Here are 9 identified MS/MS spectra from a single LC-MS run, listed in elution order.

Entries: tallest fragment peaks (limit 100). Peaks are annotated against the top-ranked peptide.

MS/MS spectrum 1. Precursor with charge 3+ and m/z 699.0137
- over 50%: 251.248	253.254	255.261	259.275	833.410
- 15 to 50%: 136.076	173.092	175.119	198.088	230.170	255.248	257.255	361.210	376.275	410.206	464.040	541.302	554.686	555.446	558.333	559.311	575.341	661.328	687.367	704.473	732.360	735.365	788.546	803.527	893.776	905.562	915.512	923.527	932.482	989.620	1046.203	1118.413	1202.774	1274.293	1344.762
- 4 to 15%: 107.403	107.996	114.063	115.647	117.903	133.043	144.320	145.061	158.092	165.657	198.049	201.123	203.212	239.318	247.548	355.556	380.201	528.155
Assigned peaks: 158.092 = y1-NH3+, 175.119 = y1+, 230.170 = intact tag, 361.210 = b1+, 541.302 = b3-H2O+, 559.311 = b3+, 661.328 = y6+, 687.367 = b4+, 732.360 = y7+, 833.410 = y8+, 932.482 = y9+
Assignment: [TMT6plex]-MPTQSGSSSAVTAATENAR
Estimated probability: 90%
Lower-ranked matches: -
Explained intensity: 28%; Measured neutral mass: 2094.019 Da

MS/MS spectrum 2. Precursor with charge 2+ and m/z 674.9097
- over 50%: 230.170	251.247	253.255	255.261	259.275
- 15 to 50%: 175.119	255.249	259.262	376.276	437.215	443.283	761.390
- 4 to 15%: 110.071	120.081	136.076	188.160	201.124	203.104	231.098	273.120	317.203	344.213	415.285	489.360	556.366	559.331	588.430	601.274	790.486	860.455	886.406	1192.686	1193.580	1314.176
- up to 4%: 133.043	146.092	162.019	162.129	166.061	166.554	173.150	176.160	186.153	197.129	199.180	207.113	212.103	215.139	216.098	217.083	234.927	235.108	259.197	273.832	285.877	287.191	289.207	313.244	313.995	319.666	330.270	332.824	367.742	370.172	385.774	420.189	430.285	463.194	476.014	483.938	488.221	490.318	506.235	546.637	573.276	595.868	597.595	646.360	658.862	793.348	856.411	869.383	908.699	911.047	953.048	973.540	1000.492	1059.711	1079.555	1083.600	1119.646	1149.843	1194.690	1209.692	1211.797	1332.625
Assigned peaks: 230.170 = intact tag, 289.207 = a1+, 317.203 = b1+, 376.276 = y1+, 430.285 = b2+, 489.360 = y2+, 559.331 = b3+, 588.430 = y3+, 646.360 = b4+, 761.390 = b5+, 790.486 = y5+, 860.455 = b6+, 973.540 = b7+
Assignment: [TMT6plex]-SLESDVLK[TMT6plex]
Estimated probability: 90%
Lower-ranked matches: -
Explained intensity: 18%; Measured neutral mass: 1347.805 Da

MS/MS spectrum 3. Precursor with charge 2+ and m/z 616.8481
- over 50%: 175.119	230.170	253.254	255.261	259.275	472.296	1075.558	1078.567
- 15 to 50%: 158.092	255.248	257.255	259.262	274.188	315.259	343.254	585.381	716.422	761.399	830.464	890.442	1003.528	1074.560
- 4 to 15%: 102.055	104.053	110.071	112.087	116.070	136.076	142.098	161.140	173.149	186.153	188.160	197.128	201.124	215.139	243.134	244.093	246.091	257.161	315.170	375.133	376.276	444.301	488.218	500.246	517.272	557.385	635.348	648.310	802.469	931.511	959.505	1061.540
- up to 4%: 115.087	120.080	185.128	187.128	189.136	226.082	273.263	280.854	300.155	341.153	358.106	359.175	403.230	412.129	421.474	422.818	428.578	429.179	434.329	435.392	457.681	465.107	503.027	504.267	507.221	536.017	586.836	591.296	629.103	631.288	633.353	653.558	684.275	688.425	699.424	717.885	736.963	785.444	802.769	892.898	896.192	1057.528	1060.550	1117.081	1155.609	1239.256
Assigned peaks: 102.055 = immonium E, 104.053 = immonium M, 112.087 = immonium R-NH3, 158.092 = y1-NH3+, 175.119 = y1+, 230.170 = intact tag, 257.161 = y2-NH3+, 274.188 = y2+, 315.259 = a1+, 343.254 = b1+, 359.175 = int. IMN, 375.133 = int. MNE, 403.230 = y3+, 444.301 = a2+, 472.296 = b2+, 488.218 = int. EIMN, 500.246 = y4-NH3+, 517.272 = y4+, 557.385 = a3+, 585.381 = b3+, 631.288 = y5-NH3+, 648.310 = y5+, 688.425 = a4+, 716.422 = b4+, 761.399 = y6+, 802.469 = a5+, 830.464 = b5+, 890.442 = y7+, 931.511 = a6+, 959.505 = b6+
Assignment: [TMT6plex]-IEIMNEVR
Estimated probability: 99%
Lower-ranked matches: -
Explained intensity: 42%; Measured neutral mass: 1231.682 Da

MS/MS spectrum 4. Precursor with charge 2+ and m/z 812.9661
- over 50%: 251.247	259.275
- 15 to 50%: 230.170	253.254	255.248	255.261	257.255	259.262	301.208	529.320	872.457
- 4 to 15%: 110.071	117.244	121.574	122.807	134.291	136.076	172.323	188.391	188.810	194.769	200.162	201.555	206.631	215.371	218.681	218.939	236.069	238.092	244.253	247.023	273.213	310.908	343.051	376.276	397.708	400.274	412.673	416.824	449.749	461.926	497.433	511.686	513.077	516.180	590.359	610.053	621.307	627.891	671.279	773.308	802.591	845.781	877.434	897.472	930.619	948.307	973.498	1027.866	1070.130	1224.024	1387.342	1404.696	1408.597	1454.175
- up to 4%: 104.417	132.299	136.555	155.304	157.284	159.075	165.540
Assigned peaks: 136.076 = immonium Y, 230.170 = intact tag, 273.213 = a1+, 301.208 = b1+, 376.276 = y1+, 400.274 = b2+, 529.320 = b3+, 872.457 = b6+, 973.498 = b7+
Assignment: [TMT6plex]-AVELDDTYLK[TMT6plex]
Estimated probability: 90%
Lower-ranked matches: -
Explained intensity: 17%; Measured neutral mass: 1623.918 Da

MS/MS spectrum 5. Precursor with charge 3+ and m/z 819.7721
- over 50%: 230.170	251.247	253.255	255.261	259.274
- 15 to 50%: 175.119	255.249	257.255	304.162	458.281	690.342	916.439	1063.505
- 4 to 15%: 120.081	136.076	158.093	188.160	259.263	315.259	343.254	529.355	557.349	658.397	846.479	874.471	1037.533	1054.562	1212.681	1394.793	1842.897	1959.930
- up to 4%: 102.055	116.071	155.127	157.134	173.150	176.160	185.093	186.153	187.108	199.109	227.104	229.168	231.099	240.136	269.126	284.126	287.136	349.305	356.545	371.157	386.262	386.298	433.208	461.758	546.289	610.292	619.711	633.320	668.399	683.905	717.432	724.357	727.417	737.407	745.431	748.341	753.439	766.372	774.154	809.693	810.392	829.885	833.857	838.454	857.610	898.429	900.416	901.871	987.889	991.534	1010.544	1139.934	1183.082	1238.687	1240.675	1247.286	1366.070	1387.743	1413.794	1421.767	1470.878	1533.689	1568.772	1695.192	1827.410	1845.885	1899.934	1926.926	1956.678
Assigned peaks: 102.055 = immonium E, 120.081 = immonium F, 136.076 = immonium Y, 158.093 = y1-NH3+, 175.119 = y1+, 230.170 = intact tag, 284.126 = int. PEG, 287.136 = y2-NH3+, 304.162 = y2+, 315.259 = a1+, 343.254 = b1+, 371.157 = int. PEGS, 433.208 = y3+, 458.281 = b2+, 529.355 = a3+, 546.289 = y4+, 557.349 = b3+, 633.320 = y5+, 658.397 = b4+, 668.399 = int. YK[TMT6plex]F, 690.342 = y6+, 717.432 = a5+, 727.417 = b5-H2O+, 737.407 = int. SEYK[TMT6plex], 745.431 = b5+, 846.479 = a6+, 874.471 = b6+, 898.429 = y8-H2O+, 916.439 = y8+, 1037.533 = b7+, 1063.505 = y9+, 1394.793 = b8+
Assignment: [TMT6plex]-LDVTSEYK[TMT6plex]FPEGSLEER
Estimated probability: 99%
Lower-ranked matches: -
Explained intensity: 38%; Measured neutral mass: 2456.294 Da

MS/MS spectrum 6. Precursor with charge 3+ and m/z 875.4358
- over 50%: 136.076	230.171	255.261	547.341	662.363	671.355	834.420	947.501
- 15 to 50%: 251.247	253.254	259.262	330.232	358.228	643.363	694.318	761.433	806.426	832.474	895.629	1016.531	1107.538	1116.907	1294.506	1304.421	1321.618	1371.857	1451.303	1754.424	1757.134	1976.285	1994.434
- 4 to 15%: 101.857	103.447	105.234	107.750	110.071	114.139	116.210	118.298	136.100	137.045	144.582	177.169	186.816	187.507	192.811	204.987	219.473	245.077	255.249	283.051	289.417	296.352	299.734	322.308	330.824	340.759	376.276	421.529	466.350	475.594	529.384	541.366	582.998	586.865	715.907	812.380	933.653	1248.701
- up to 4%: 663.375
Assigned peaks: 136.076 = immonium Y, 230.171 = intact tag, 245.077 = int. DE, 330.232 = a1+, 358.228 = b1+, 376.276 = y1+, 547.341 = y3+, 643.363 = a4+, 662.363 = y4+, 671.355 = b4+, 761.433 = y5+, 806.426 = a5+, 832.474 = y6+, 834.420 = b5+, 947.501 = b6+, 1107.538 = b7+, 1321.618 = b9+
Assignment: [TMT6plex]-QPSEYIC[Carbamidomethyl]VDENLDAVDGNK[TMT6plex]
Estimated probability: 99%
Lower-ranked matches: -
Explained intensity: 48%; Measured neutral mass: 2623.286 Da

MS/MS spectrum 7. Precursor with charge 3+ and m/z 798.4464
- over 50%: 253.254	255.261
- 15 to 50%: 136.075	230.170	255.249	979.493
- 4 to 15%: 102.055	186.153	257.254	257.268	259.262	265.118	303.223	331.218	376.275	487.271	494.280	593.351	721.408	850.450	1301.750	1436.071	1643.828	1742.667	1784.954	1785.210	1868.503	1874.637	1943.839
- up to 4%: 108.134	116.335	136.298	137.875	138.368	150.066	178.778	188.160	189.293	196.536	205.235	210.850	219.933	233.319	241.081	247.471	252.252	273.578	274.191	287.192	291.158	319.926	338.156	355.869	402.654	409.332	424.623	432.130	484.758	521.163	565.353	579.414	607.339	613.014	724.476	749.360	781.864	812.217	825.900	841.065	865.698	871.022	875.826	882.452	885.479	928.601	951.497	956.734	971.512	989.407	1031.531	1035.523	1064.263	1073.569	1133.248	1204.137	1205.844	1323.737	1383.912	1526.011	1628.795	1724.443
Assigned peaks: 102.055 = immonium E, 136.075 = immonium Y, 230.170 = intact tag, 303.223 = a1+, 331.218 = b1+, 376.275 = y1+, 494.280 = b2+, 565.353 = a3+, 593.351 = b3+, 721.408 = b4+, 850.450 = b5+, 951.497 = a6+, 979.493 = b6+, 1301.750 = y6+
Assignment: [TMT6plex]-TYVQEEIYEEFK[TMT6plex]K[TMT6plex]
Estimated probability: 99%
Lower-ranked matches: -
Explained intensity: 24%; Measured neutral mass: 2392.317 Da

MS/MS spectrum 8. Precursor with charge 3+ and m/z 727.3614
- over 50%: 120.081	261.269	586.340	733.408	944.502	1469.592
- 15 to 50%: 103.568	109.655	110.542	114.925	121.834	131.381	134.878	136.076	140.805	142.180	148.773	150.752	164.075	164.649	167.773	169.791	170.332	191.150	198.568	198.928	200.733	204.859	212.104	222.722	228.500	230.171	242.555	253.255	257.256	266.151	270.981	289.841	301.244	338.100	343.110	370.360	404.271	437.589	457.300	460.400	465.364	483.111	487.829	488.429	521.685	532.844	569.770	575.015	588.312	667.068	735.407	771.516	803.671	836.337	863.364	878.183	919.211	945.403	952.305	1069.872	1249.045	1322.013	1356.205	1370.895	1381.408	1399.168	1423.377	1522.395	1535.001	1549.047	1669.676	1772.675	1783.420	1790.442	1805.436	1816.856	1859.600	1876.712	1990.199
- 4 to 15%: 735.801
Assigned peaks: 120.081 = immonium F, 136.076 = immonium Y, 230.171 = intact tag, 301.244 = a1+, 457.300 = b2+, 586.340 = b3+, 733.408 = b4+, 863.364 = y7+, 944.502 = b6+
Assignment: [TMT6plex]-VQEFPNPIYQVEDC[Carbamidomethyl]GR
Estimated probability: 90%
Lower-ranked matches: -
Explained intensity: 18%; Measured neutral mass: 2179.062 Da

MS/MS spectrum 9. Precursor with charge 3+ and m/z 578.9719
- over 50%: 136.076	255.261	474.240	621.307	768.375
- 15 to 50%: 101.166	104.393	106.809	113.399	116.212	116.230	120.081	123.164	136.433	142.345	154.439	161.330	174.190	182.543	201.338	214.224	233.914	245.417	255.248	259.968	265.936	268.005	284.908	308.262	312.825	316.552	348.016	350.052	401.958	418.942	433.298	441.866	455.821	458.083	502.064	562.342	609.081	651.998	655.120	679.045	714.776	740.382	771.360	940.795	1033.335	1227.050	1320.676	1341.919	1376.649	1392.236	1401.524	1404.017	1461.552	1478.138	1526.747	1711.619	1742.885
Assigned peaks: 120.081 = immonium F, 136.076 = immonium Y, 433.298 = y2+, 474.240 = b2+, 562.342 = y3+, 621.307 = b3+, 740.382 = a4+, 768.375 = b4+
Assignment: [TMT6plex]-EDFFYEIEGK[TMT6plex]
Estimated probability: 99%
Lower-ranked matches: -
Explained intensity: 25%; Measured neutral mass: 1733.894 Da

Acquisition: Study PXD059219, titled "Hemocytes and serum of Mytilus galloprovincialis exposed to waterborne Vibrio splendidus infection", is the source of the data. Species sampled: Mytilus galloprovincialis. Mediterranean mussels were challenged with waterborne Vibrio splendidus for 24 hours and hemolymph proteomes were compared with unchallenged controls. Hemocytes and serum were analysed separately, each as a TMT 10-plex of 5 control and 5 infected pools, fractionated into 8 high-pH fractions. Hemolymph pools centrifuged into hemocytes and serum; urea/thiourea/CHAPS lysis, acetone precipitation, TCEP/IAA, trypsin digestion; TMT-10plex labelling (5 control, 5 infected), high-pH reversed-phase fractionation into 8 fractions; nanoLC-MS/MS on LTQ-Orbitrap Elite. Cleaved with trypsin. The data come from LTQ Orbitrap Elite.